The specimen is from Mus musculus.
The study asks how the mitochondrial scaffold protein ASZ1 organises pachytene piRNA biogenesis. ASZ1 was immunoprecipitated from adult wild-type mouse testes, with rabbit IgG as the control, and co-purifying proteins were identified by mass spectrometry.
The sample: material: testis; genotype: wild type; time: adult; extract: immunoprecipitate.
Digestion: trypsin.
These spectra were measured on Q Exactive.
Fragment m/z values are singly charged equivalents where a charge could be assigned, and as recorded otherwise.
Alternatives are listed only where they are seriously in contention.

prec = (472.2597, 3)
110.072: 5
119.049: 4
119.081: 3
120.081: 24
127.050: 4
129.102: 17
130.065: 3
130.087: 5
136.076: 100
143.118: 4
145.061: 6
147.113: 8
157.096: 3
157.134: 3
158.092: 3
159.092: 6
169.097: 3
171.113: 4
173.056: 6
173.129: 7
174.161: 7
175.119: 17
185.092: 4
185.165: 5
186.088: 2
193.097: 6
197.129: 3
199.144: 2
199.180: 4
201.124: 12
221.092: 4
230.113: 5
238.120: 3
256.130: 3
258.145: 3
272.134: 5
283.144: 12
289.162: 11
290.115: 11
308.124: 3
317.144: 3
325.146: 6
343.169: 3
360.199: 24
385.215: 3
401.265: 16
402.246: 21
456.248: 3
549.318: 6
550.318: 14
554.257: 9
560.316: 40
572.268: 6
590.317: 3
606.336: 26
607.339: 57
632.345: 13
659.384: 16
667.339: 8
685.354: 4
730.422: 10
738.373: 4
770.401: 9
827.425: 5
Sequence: TQSPASLAVSLGQR (99%)
Chemical formula: C59H103N19O21
Intensity explained: 25%
Order taken from the database: T1-Q2, P4-S6, S10-L11, G12-Q13
Assignments: 175.119 y1 +R, 360.199 y3 +GQ, 560.316 y5 +SL, 659.384 y6 +V, 730.422 y7 +A, 230.113 b2 +TQ, 317.144 b3 +S, 572.268 b6 +PAS, 685.354 b7 +L, 158.092 y1-NH3, 343.169 y3-NH3, 554.257 b6-H2O, 667.339 b7-H2O, 738.373 b8-H2O, 238.120 int(SPA-H2O), 256.130 int(SPA), 258.145 int(AVS)